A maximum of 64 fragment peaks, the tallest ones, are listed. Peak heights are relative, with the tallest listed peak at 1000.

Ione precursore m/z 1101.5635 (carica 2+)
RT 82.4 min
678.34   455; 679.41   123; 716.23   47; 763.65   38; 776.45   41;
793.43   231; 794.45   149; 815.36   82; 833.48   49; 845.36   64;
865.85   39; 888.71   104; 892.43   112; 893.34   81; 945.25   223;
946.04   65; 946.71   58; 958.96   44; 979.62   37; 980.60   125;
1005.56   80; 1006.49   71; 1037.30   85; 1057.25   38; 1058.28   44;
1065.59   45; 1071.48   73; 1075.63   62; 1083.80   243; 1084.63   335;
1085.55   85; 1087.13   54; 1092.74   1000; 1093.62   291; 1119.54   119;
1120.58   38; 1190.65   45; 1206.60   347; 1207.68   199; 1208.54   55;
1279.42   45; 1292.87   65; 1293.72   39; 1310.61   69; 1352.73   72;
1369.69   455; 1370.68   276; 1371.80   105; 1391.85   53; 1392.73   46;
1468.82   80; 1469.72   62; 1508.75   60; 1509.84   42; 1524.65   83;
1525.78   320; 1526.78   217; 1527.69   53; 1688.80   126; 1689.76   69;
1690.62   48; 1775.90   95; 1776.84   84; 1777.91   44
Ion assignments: 678.34 is y5 | 793.43 is y6 +D | 892.43 is y7 +V | 1005.56 is y8 +L | 1119.54 is y9 +N | 1206.60 is y10 +S | 1369.69 is y11 +Y | 1468.82 is y12 +V | 1525.78 is y13 +G | 1688.80 is y14 +Y | 1775.90 is y15 +S | 888.71 is y15²⁺ | 945.25 is y16²⁺ +L | 980.60 is y17²⁺ +A | 1037.30 is y18²⁺ +L | 833.48 is b8 | 1310.61 is b12 | 1524.65 is b14 +VD | 776.45 is y6-NH3 | 1352.73 is y11-NH3 | 1508.75 is y13-NH3 | 716.23 is b7-H2O | 815.36 is b8-H2O | 1065.59 is b10-H2O | 1391.85 is b13-H2O | 1092.74 is parent-H2O²⁺ | 679.41 is y5 13C | 794.45 is y6 13C | 893.34 is y7 13C | 1120.58 is y9 13C | 1207.68 is y10 13C | 1370.68 is y11 13C | 1469.72 is y12 13C | 1509.84 is y13-NH3 13C | 1526.78 is y13 13C | 1689.76 is y14 13C | 1776.84 is y15 13C
Suggested sequence: ELALSYGVYSNLVDNNFKR
Posterior probability: 99%
Theoretical neutral mass: 2201.1117 Da
Error: +0.3 ppm
Explained intensity: 73%
Cleavages seen: 14 of 18
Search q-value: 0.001
Order not shown by the fragments: N15-R19

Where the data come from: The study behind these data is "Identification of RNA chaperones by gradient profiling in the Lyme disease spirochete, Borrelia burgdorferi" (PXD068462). The sample was obtained from Borreliella burgdorferi. Sample conditions: run type: fraction series; strain: B31-5A4; material: cell lysate; medium: BSK-II medium; extract: glycerol gradient 10-40% fraction; fraction: fraction 5. The protease used was trypsin. Spectra from LTQ Orbitrap Velos, fragmentation method CID. Fragment m/z values are accurate only to about 0.5.